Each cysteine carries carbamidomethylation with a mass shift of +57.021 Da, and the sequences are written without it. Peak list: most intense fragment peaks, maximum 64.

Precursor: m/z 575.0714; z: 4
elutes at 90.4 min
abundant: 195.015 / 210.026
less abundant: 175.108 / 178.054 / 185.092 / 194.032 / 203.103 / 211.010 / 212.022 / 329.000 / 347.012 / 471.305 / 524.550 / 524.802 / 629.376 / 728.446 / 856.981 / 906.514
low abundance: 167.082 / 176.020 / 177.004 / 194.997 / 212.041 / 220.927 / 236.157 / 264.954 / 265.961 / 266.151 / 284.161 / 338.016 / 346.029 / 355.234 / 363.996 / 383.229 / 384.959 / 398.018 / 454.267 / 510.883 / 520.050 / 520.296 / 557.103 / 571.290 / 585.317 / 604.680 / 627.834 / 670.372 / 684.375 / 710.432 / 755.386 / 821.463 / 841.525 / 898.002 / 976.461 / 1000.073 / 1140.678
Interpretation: TTPSVVAMNQKGELLVGTPAKR [0.90]
Mods: none; Elemental formula: C99H173N29O31S; Calculated mass: 2296.2573 Da; Bonds covered: 9 of 21; Measured neutral mass: 2296.256 Da
What each peak is: 175.108 is a2, 185.092 is b2-H2O, 203.103 is b2, 236.157 is y4++, 266.151 is internal PSV-H2O, 284.161 is internal PSV, 383.229 is internal PSVV, 454.267 is internal PSVVA, 471.305 is y4, 524.550 is y20++++, 524.802 is y20++++ iso1, 604.680 is y17+++, 629.376 is y6, 710.432 is y7-H2O, 728.446 is y7, 821.463 is y15++, 841.525 is y8, 856.981 is y16++, 898.002 is y17-NH3++, 906.514 is y17++, 1140.678 is y11

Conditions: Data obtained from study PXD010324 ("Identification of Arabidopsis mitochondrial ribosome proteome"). This one is from Arabidopsis thaliana. The sample: material: purified mitochondria from flowers; dose: 100 mM KCl. Protein cleavage by trypsin. Note that the instrument was Q Exactive.